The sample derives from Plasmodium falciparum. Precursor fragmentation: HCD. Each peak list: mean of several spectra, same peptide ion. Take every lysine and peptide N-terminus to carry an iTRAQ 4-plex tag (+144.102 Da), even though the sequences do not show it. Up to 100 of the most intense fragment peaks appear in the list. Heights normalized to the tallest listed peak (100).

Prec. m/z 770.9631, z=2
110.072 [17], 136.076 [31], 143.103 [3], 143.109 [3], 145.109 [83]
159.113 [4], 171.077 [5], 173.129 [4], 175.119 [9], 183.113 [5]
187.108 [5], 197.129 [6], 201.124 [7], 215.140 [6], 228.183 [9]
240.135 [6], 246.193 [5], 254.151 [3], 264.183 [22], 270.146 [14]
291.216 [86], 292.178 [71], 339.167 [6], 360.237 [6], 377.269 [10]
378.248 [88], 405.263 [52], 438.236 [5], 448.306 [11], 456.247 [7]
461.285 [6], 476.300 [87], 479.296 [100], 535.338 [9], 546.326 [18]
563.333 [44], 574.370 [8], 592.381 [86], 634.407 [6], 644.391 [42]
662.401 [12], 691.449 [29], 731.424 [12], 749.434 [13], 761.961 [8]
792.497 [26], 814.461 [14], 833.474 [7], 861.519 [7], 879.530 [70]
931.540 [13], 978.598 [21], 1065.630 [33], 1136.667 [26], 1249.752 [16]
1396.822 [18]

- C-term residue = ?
  It is lysine (K).

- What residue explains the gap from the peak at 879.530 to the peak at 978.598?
  The gap is 99.068, which matches valine (V), residue mass 99.068.

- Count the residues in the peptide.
  Length: 12 residues.

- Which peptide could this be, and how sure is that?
  FLASVSTVLTSK - 99%

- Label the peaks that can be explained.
  479.296 y3 | 378.248 y2 | 476.300 b3 | 291.216 y1 | 592.381 y4 | 145.109 whole tag | 292.178 b1 | 879.530 y7 | 405.263 b2 | 563.333 b4 | 644.391 b5-H2O | 1065.630 y9 | 691.449 y5 | 792.497 y6 | 1136.667 y10 | 264.183 a1 | 978.598 y8 | 1249.752 y11 | 749.434 b6 | 931.540 b8-H2O | 731.424 b6-H2O | 662.401 b5 | 448.306 a3 | 377.269 a2 | 535.338 a4 | 574.370 y4-H2O | 761.961 precursor-H2O(2+) | 861.519 y7-H2O | 201.124 internal TV | 634.407 a5 | 197.129 internal LT-H2O | 461.285 y3-H2O | 215.140 internal LT | 360.237 y2-H2O | 183.113 internal TV-H2O | 187.108 internal SV | 159.113 internal SV-CO | 173.129 internal TV-CO